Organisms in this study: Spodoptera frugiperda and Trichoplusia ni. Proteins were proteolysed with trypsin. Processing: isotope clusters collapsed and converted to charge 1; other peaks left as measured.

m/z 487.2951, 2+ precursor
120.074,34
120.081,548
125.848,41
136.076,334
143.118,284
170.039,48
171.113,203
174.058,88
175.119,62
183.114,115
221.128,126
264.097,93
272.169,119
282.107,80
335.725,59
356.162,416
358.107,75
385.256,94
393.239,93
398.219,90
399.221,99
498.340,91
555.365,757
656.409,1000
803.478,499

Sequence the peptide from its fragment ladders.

The precursor's neutral mass is 972.576 Da, given m/z 487.2951 and charge 2+.

y series read C-terminus first; origin at water plus a proton (19.018):
y1 175.119: +156.101 = R
y2 272.169: +97.050 = P
y3 385.256: +113.087 = L/I
y4 498.340: +113.084 = L/I
y5 555.365: +57.025 = G
y6 656.409: +101.044 = T
y7 803.478: +147.069 = F
Step from the final y ion to the whole peptide (MH+): 170.10 = maybe A + V, or G + L/I; order not shown

Combined: [170.10 Da]FTGLLPR. These steps give only the mass of each gap. L is written for L/I.

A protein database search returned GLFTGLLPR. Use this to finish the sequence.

GL weighs 170.106, for the gap of 170.10.
Whole peptide: calculated 972.576 Da, measured 972.576.

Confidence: secure
Assignments:
- 656.409: y_6
- 555.365: y_5
- 120.081: imm. F
- 803.478: y_7
- 143.118: a_2
- 171.113: b_2
- 272.169: y_2
- 385.256: y_3
- 393.239: y_7-H2O++
- 498.340: y_4
- 175.119: y_1